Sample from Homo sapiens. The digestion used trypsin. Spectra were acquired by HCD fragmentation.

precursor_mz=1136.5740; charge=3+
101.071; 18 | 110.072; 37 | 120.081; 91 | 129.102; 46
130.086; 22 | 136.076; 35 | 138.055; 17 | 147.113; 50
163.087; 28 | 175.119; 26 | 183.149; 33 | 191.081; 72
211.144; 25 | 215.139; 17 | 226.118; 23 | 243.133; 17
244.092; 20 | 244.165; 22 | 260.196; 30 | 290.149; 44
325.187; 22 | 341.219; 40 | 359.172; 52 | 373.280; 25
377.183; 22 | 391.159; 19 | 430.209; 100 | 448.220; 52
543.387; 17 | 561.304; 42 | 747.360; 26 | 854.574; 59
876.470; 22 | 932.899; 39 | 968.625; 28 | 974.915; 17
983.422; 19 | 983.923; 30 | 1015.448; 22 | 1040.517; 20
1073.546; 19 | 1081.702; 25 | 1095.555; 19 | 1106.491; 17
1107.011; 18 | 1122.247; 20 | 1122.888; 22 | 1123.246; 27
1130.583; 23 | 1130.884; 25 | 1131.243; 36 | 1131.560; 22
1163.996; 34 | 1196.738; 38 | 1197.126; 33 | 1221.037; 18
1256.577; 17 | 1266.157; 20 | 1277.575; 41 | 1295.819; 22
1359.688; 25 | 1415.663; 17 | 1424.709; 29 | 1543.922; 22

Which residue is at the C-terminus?
It is lysine (K).

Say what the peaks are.
ion	m/z
y1 +K	147.113
y2 +L	260.196
y3 +I	373.280
y5 +GI	543.387
y8 +PLT	854.574
y9 +N	968.625
y10 +I	1081.702
y11 +D	1196.738
y12 +V	1295.819
y14 +TF	1543.922
y21(2+)	1197.126
y24(2+) +GMH	1359.688
b1 +[Carbamyl]-F	191.081
b2 +V	290.149
b3 +S	377.183
b4 +A	448.220
b5 +I	561.304
b7 +EG	747.360
b9 +MH	1015.448
b16(2+)	932.899
b17(2+) +T	983.422
b19(2+) +FV	1106.491
b20(2+) +D	1163.996
b22(2+) +IN	1277.575
y1-H2O	129.102
y1-NH3	130.086
y25-NH3(2+)	1415.663
b3-H2O	359.172
b4-H2O	430.209
b17-NH3(2+)	974.915
a1	163.087
prec-H2O(3+)	1130.583
prec-NH3(3+)	1130.884
int PL-CO	183.149
int PL	211.144
int LT	215.139
int IE	243.133
int INP	325.187
immonium Q	101.071
immonium H	110.072
immonium F	120.081
b17(2+) M+1	983.923

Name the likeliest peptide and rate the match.
[Carbamyl]-FVSAIEGMHPNQEDHETFVDINPLTGIILK
How sure: 99%

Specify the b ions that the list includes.
b1, b2, b3, b4, b5, b7, b9, b16, b17, b19, b20 and b22.